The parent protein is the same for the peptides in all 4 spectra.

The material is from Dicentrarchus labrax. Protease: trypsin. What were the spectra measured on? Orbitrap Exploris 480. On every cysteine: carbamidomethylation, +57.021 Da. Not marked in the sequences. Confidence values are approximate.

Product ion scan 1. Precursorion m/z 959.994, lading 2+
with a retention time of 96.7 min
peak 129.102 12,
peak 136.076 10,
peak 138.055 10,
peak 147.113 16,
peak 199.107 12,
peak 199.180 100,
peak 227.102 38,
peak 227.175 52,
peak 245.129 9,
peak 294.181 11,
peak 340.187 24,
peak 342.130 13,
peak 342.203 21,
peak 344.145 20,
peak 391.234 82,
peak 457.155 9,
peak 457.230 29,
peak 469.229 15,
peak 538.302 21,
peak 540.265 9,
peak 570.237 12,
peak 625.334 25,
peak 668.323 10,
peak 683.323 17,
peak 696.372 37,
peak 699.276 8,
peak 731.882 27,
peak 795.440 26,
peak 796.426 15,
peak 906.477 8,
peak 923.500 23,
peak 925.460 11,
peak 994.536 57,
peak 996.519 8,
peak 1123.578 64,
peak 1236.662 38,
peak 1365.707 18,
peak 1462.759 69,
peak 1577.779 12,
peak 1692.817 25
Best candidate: LLDDPELEAQVASFPFK (secure)
Assignments:
peak 129.102 12 y1-H2O,
peak 136.076 10 unassigned,
peak 138.055 10 unassigned,
peak 147.113 16 y1,
peak 199.107 12 PE-CO internal,
peak 199.180 100 a2,
peak 227.102 38 PE internal,
peak 227.175 52 b2,
peak 245.129 9 FP internal,
peak 294.181 11 y2,
peak 340.187 24 PEL internal,
peak 342.130 13 DPE internal,
peak 342.203 21 b3,
peak 344.145 20 LDD internal,
peak 391.234 82 y3,
peak 457.155 9 DDPE internal,
peak 457.230 29 b4,
peak 469.229 15 PELE internal,
peak 538.302 21 y4,
peak 540.265 9 PELEA internal,
peak 570.237 12 unassigned,
peak 625.334 25 y5,
peak 668.323 10 PELEAQ internal,
peak 683.323 17 b6,
peak 696.372 37 y6,
peak 699.276 8 unassigned,
peak 731.882 27 y13(2+),
peak 795.440 26 y7,
peak 796.426 15 unassigned,
peak 906.477 8 y8-NH3,
peak 923.500 23 y8,
peak 925.460 11 b8,
peak 994.536 57 y9,
peak 996.519 8 unassigned,
peak 1123.578 64 y10,
peak 1236.662 38 y11,
peak 1365.707 18 y12,
peak 1462.759 69 y13,
peak 1577.779 12 y14,
peak 1692.817 25 y15

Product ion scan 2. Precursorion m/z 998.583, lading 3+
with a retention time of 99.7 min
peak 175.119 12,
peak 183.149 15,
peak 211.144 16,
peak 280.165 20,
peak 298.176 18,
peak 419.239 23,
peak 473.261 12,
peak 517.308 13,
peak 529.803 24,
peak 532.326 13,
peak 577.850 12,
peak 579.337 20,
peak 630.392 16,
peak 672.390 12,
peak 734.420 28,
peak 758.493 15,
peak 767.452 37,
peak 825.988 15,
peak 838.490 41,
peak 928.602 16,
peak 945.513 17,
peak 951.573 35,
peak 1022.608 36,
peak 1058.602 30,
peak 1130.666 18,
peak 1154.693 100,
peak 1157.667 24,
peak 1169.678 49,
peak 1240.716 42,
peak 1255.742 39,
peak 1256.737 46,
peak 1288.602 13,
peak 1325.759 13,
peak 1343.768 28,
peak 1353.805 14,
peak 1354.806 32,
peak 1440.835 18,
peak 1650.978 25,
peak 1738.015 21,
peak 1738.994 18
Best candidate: LPIGPQQPNIVVSPLSLAFALAHLTLGAR (probable); PLIGPQQPNIVVSPLSLAFALAHLTLGAR (outside chance)
The order of two neighbouring residues is in doubt.
Assignments for the first candidate:
peak 175.119 12 y1,
peak 183.149 15 a2,
peak 211.144 16 b2,
peak 280.165 20 SPL-H2O internal,
peak 298.176 18 SPL internal,
peak 419.239 23 unassigned,
peak 473.261 12 unassigned,
peak 517.308 13 y5,
peak 529.803 24 unassigned,
peak 532.326 13 unassigned,
peak 577.850 12 unassigned,
peak 579.337 20 unassigned,
peak 630.392 16 y6,
peak 672.390 12 unassigned,
peak 734.420 28 b7,
peak 758.493 15 unassigned,
peak 767.452 37 y7,
peak 825.988 15 y16(2+),
peak 838.490 41 y8,
peak 928.602 16 unassigned,
peak 945.513 17 b9,
peak 951.573 35 y9,
peak 1022.608 36 y10,
peak 1058.602 30 b10,
peak 1130.666 18 y22(2+),
peak 1154.693 100 unassigned,
peak 1157.667 24 b11,
peak 1169.678 49 y11,
peak 1240.716 42 y12,
peak 1255.742 39 unassigned,
peak 1256.737 46 b12,
peak 1288.602 13 unassigned,
peak 1325.759 13 b13-H2O,
peak 1343.768 28 b13,
peak 1353.805 14 y13,
peak 1354.806 32 unassigned,
peak 1440.835 18 unassigned,
peak 1650.978 25 y16,
peak 1738.015 21 y17,
peak 1738.994 18 unassigned

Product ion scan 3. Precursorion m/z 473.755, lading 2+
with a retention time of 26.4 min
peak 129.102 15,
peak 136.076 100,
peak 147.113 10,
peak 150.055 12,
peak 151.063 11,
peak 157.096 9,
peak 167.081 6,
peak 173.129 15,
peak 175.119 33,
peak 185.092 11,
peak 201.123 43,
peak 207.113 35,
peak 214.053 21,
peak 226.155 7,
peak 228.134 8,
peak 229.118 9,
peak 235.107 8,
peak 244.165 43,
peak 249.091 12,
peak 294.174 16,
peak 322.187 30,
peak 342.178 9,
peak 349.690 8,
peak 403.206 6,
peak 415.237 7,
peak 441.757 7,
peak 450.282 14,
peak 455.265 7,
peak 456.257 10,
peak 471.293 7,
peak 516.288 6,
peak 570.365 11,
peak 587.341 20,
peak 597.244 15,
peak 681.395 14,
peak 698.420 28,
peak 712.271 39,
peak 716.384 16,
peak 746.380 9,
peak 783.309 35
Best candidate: TM[Oxidation]QVNLPK (secure)
Assignments:
peak 129.102 15 y1-H2O,
peak 136.076 100 unassigned,
peak 147.113 10 y1,
peak 150.055 12 unassigned,
peak 151.063 11 unassigned,
peak 157.096 9 unassigned,
peak 167.081 6 unassigned,
peak 173.129 15 unassigned,
peak 175.119 33 unassigned,
peak 185.092 11 b2-CH4SO,
peak 201.123 43 unassigned,
peak 207.113 35 unassigned,
peak 214.053 21 unassigned,
peak 226.155 7 y2-H2O,
peak 228.134 8 unassigned,
peak 229.118 9 unassigned,
peak 235.107 8 unassigned,
peak 244.165 43 y2,
peak 249.091 12 b2,
peak 294.174 16 unassigned,
peak 322.187 30 unassigned,
peak 342.178 9 unassigned,
peak 349.690 8 unassigned,
peak 403.206 6 unassigned,
peak 415.237 7 unassigned,
peak 441.757 7 p-CH4SO(2+),
peak 450.282 14 unassigned,
peak 455.265 7 unassigned,
peak 456.257 10 unassigned,
peak 471.293 7 y4,
peak 516.288 6 unassigned,
peak 570.365 11 y5,
peak 587.341 20 unassigned,
peak 597.244 15 unassigned,
peak 681.395 14 y6-NH3,
peak 698.420 28 y6,
peak 712.271 39 unassigned,
peak 716.384 16 unassigned,
peak 746.380 9 unassigned,
peak 783.309 35 unassigned

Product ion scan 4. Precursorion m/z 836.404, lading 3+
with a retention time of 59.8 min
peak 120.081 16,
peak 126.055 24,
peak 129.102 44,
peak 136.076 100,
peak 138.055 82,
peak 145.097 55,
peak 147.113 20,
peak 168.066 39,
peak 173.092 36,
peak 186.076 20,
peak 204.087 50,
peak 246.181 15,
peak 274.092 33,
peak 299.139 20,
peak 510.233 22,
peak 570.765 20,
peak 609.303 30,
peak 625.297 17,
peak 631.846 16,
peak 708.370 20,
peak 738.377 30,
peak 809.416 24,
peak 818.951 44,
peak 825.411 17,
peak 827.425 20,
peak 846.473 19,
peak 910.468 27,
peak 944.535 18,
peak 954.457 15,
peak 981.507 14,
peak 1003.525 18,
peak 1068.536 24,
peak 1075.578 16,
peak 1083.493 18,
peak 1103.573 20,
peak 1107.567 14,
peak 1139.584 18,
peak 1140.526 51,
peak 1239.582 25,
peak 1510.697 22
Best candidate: HASTVELSEEGVEASATTVVTSM[Oxidation]R (secure)
Assignments:
peak 120.081 16 unassigned,
peak 126.055 24 unassigned,
peak 129.102 44 unassigned,
peak 136.076 100 unassigned,
peak 138.055 82 unassigned,
peak 145.097 55 unassigned,
peak 147.113 20 unassigned,
peak 168.066 39 unassigned,
peak 173.092 36 unassigned,
peak 186.076 20 unassigned,
peak 204.087 50 unassigned,
peak 246.181 15 unassigned,
peak 274.092 33 unassigned,
peak 299.139 20 unassigned,
peak 510.233 22 y4,
peak 570.765 20 b11(2+),
peak 609.303 30 y5,
peak 625.297 17 b6,
peak 631.846 16 unassigned,
peak 708.370 20 y6,
peak 738.377 30 b7,
peak 809.416 24 y7,
peak 818.951 44 unassigned,
peak 825.411 17 b8,
peak 827.425 20 unassigned,
peak 846.473 19 y8-CH4SO,
peak 910.468 27 y8,
peak 944.535 18 unassigned,
peak 954.457 15 b9,
peak 981.507 14 y9,
peak 1003.525 18 unassigned,
peak 1068.536 24 y10,
peak 1075.578 16 y11-CH4SO,
peak 1083.493 18 b10,
peak 1103.573 20 unassigned,
peak 1107.567 14 unassigned,
peak 1139.584 18 y11,
peak 1140.526 51 b11,
peak 1239.582 25 b12,
peak 1510.697 22 unassigned

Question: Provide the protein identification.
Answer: Serpin domain-containing protein (serpinf2a, A0A8C4DNB5).

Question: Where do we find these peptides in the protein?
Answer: LPIGPQQPNIVVSPLSLAFALAHLTLGAR (86-114), LLDDPELEAQVASFPFK (261-277), TMQVNLPK (315-322), HASTVELSEEGVEASATTVVTSMR (364-387).

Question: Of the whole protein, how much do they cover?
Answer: 78 of 489 residues, which is 16%.